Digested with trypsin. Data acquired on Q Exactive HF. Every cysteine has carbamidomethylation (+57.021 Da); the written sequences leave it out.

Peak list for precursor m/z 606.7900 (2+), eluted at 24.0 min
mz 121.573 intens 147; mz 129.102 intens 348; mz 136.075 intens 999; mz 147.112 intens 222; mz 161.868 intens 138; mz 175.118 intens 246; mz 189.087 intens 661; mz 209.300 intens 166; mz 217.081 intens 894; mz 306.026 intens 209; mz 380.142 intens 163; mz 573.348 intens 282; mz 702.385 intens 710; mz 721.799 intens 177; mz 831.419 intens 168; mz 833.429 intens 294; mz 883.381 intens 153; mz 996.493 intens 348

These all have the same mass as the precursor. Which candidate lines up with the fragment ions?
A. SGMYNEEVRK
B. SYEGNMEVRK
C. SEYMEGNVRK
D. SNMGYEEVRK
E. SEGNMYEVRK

SEYMEGNVRK, choice C.

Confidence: near certain
Peak labels:
147.112,y1
573.348,y5
702.385,y6
833.429,y7
996.493,y8
217.081,b2
380.142,b3
129.102,y1-H2O
189.087,a2
136.075,immonium Y